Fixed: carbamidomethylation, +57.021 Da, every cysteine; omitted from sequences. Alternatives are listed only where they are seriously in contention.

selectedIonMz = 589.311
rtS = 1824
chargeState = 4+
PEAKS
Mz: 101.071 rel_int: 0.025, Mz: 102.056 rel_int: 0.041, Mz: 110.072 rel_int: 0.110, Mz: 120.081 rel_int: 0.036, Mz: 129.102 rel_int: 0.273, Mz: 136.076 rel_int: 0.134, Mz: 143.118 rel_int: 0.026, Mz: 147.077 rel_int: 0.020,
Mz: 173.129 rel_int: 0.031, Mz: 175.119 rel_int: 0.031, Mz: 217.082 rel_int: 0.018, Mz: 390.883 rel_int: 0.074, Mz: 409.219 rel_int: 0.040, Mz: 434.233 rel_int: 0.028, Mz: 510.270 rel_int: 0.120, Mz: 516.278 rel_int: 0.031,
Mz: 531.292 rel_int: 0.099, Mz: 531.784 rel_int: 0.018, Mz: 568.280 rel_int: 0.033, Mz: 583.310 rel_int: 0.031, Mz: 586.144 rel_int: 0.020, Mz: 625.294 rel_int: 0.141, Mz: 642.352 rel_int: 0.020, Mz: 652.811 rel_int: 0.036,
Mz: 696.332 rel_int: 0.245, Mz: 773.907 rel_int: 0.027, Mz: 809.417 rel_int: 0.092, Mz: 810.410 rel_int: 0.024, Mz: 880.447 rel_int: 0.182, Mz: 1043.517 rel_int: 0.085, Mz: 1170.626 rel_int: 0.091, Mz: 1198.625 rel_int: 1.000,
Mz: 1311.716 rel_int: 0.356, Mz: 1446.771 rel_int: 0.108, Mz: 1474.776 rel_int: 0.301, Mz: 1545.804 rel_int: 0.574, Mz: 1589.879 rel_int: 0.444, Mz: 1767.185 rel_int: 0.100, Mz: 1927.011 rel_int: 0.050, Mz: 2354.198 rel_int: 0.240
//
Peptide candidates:
#1 GKKRHEMPPHIYAIADTAYR, 98%
Modified residues: none | Theoretical neutral mass: 2353.2114 Da | Matched intensity: 71% | Cleavages seen: 11 of 19 | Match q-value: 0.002 | From protein: Myosin-11 (Myh11, O08638) | Residues: 144-163
Assigned peaks:
175.119 y1 +R
409.219 y3 +AY
510.270 y4 +T
625.294 y5 +D
696.332 y6 +A
809.417 y7 +I
880.447 y8 +A
1043.517 y9 +Y
434.233 b7++
531.292 b9++ +PP
1198.625 b10 +H
1311.716 b11 +I
1474.776 b12 +Y
1545.804 b13 +A
1170.626 a10
1446.771 a12
217.082 internal-DT
102.056 imm. E
110.072 imm. H
136.076 imm. Y

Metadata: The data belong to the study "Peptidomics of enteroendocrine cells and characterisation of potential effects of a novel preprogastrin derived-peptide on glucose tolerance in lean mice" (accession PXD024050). The sample was obtained from Mus musculus. These are peptides measured without any protease digest. Acquisition was done on Q Exactive.